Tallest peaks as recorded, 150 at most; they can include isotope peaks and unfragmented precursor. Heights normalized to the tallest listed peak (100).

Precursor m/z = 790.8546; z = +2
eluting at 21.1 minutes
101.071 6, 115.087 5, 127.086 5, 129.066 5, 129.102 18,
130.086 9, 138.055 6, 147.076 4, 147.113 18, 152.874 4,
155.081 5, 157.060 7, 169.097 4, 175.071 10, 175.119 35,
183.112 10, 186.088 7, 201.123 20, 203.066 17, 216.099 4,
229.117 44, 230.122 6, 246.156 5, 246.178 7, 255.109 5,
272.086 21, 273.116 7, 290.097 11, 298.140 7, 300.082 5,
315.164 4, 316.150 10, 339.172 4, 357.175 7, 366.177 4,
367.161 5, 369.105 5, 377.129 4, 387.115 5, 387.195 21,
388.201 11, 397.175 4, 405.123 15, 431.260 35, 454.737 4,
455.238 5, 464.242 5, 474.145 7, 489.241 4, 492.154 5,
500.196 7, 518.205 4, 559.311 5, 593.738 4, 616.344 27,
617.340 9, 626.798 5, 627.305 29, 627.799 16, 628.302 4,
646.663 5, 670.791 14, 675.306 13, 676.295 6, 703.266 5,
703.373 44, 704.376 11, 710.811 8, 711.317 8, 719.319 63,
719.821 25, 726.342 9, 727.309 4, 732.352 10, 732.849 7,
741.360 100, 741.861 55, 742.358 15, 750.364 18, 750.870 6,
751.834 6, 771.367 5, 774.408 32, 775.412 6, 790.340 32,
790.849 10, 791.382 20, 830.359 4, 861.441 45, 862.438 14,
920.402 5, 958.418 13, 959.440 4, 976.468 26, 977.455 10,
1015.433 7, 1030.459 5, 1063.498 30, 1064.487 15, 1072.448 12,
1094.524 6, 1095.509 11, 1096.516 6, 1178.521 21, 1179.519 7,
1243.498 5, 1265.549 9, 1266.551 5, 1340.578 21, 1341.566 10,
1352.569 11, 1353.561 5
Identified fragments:
mz,ion
147.113,y1 +K
246.178,y2 +V
431.260,y4 +GQ
559.311,y5 +Q
616.344,y6 +G
703.373,y7 +S
774.408,y8 +A
861.441,y9 +S
976.468,y10 +D
1063.498,y11 +S
1178.521,y12 +D
1265.549,y13 +S
1352.569,y14 +S
229.117,b2 +LD
316.150,b3 +S
518.205,b5 +SD
129.102,y1-H2O
130.086,y1-NH3
959.440,y10-NH3
298.140,b3-H2O
500.196,b5-H2O
201.123,a2
790.849,p 2+
216.099,internal ASG
255.109,internal SGQ-H2O
272.086,internal DSS-H2O
273.116,internal SGQ
290.097,internal DSS
377.129,internal SSDS
405.123,internal DSSD
101.071,immonium Q
230.122,b2 M+1
704.376,y7 M+1
775.412,y8 M+1
862.438,y9 M+1
1179.519,y12 M+1
1266.551,y13 M+1
Peptide: LDSSDSDSASGQGQVK
Confidence: 99%
Intensity explained: 39%; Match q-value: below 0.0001; Taxon: Homo sapiens; Precursor neutral mass: 1579.695 Da

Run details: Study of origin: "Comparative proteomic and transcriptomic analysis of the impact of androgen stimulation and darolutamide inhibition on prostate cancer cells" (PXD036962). Species: Homo sapiens. The proteins underwent trypsin digestion. Fragmentation was carried out by HCD, with Q Exactive Plus as the instrument.